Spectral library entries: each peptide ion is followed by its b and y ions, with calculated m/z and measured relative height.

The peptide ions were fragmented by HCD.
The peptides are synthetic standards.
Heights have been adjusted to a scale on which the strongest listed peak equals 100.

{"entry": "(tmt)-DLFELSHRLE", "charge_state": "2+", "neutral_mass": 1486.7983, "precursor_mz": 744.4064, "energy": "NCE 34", "msms": {"148.0604": [13, "y1"],"261.1445": [7, "y2"],"345.1971": [100, "b1"],"417.2456": [10, "y3"],"458.2812": [30, "b2"],"536.2872": [5, "b7^2"],"554.3045": [12, "y4"],"605.3496": [23, "b3"],"614.3378": [24, "b8^2"],"641.3365": [13, "y5"],"734.3922": [43, "b4"],"754.4206": [24, "y6"],"847.4763": [18, "b5"],"883.4632": [12, "y7"],"934.5083": [20, "b6"],"1030.5316": [15, "y8"],"1143.6157": [27, "y9"]}}

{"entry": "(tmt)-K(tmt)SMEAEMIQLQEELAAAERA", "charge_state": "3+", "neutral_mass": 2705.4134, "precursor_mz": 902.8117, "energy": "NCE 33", "msms": {"246.1561": [5, "y2"],"337.7337": [1, "b2^2"],"375.1987": [3, "y3"],"403.2539": [2, "b3^2"],"446.2358": [8, "y4"],"467.7752": [12, "b4^2"],"503.2938": [10, "b5^2"],"517.2729": [13, "y5"],"567.8151": [68, "b6^2"],"587.4281": [3, "b1"],"588.3100": [19, "y6"],"633.3353": [100, "b7^2"],"689.8774": [58, "b8^2"],"701.3940": [16, "y7"],"753.9067": [95, "b9^2"],"810.4487": [21, "b10^2"],"830.4366": [19, "y8"],"874.4780": [19, "b11^2"],"934.5432": [4, "b4"],"938.9993": [9, "b12^2"],"959.4792": [29, "y9"],"1003.5206": [8, "b13^2"],"1005.5803": [3, "b5"],"1060.0626": [5, "b14^2"],"1087.5378": [35, "y10"],"1095.5812": [3, "b15^2"],"1131.0997": [2, "b16^2"],"1134.6229": [10, "b6"],"1200.6219": [32, "y11"],"1265.6635": [12, "b7"],"1328.6804": [19, "y12"],"1378.7474": [10, "b8"],"1441.7645": [4, "y13"],"1506.8060": [3, "b9"],"1572.8051": [3, "y14"]}}

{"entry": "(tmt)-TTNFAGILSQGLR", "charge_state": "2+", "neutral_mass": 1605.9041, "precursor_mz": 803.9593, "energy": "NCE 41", "msms": {"175.1190": [73, "y1"],"288.2030": [5, "y2"],"331.2179": [36, "b1"],"345.2245": [11, "y3"],"432.2656": [20, "b2"],"546.3085": [48, "b3"],"560.3151": [13, "y5"],"673.3992": [14, "y6"],"693.3769": [38, "b4"],"764.4140": [26, "b5"],"786.4832": [5, "y7"],"821.4355": [100, "b6"],"843.5047": [21, "y8"],"914.5418": [21, "y9"],"934.5195": [42, "b7"],"1047.6036": [11, "b8"],"1061.6102": [13, "y10"],"1134.6356": [3, "b9"],"1175.6531": [14, "y11"],"1276.7008": [15, "y12"]}}

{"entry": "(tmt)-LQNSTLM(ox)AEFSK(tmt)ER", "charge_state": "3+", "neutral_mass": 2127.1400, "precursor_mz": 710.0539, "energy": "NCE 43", "msms": {"175.1190": [89, "y1"],"304.1616": [13, "y2"],"331.2133": [18, "y3^2"],"343.2543": [100, "b1"],"374.7294": [6, "y4^2"],"448.2636": [37, "y5^2"],"471.3128": [83, "b2"],"512.7849": [8, "y6^2"],"548.3034": [24, "y7^2"],"585.3558": [69, "b3"],"661.4194": [5, "y3"],"672.3878": [50, "b4"],"748.4515": [16, "y4"],"773.4355": [59, "b5"],"886.5195": [24, "b6"],"895.5199": [25, "y5"],"977.5214": [3, "b13^2"],"1024.5625": [12, "y6"],"1095.5996": [20, "y7"]}}

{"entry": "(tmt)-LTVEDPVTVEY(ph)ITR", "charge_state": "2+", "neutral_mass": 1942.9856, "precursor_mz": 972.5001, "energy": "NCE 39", "msms": {"175.1190": [24, "y1"],"276.1666": [10, "y2"],"343.2543": [46, "b1"],"389.2507": [4, "y3"],"444.3019": [35, "b2"],"543.3704": [18, "b3"],"632.2803": [14, "y4"],"672.4130": [22, "b4"],"761.3229": [6, "y5"],"787.4399": [100, "b5"],"860.3914": [5, "y6"],"884.4927": [3, "b6"],"961.4390": [11, "y7"],"983.5611": [8, "b7"],"1084.6088": [4, "b8"],"1157.5602": [71, "y9"],"1183.6771": [1, "b9"],"1272.5872": [4, "y10"],"1312.7197": [2, "b10"],"1401.6298": [1, "y11"],"1500.6981": [1, "y12"],"1601.7458": [3, "y13"]}}

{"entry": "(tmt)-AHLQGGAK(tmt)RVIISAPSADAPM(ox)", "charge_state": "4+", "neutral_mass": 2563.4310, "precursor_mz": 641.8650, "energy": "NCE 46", "msms": {"166.0532": [44, "y1"],"263.1060": [100, "y2"],"301.2073": [5, "b1"],"334.1431": [3, "y3"],"340.2081": [1, "b4^2"],"407.9204": [1, "b8^3"],"459.9542": [4, "b9^3"],"492.9770": [2, "b10^3"],"530.6716": [5, "b11^3"],"568.3663": [4, "b12^3"],"597.3770": [16, "b13^3"],"611.3770": [4, "b8^2"],"621.0560": [7, "b14^3"],"653.4070": [2, "b15^3"],"679.4089": [4, "b4"],"682.4177": [5, "b16^3"],"689.4276": [3, "b9^2"],"736.4304": [1, "b5"],"738.9618": [3, "b10^2"],"744.4390": [9, "b18^3"],"795.5038": [6, "b11^2"],"852.0459": [3, "b12^2"],"895.5619": [4, "b13^2"],"931.0804": [2, "b14^2"]}}

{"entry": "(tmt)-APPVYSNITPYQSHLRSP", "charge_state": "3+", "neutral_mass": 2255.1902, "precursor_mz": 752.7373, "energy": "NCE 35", "msms": {"116.0706": [9, "y1"],"203.1026": [2, "y2"],"301.2073": [24, "b1"],"359.2037": [9, "y3"],"398.2601": [11, "b2"],"412.7223": [2, "y7^2"],"472.2878": [8, "y4"],"494.2540": [6, "y8^2"],"542.7803": [18, "y9^2"],"593.3042": [4, "y10^2"],"594.3813": [100, "b4"],"609.3467": [9, "y5"],"696.3787": [15, "y6"],"757.4446": [29, "b5"],"824.4373": [13, "y7"],"844.4766": [16, "b6"],"958.5195": [41, "b7"],"987.5007": [13, "y8"],"1071.6036": [8, "b8"],"1084.5535": [88, "y9"],"1172.6512": [7, "b9"],"1185.6011": [26, "y10"],"1298.6852": [3, "y11"],"1412.7281": [2, "y12"]}}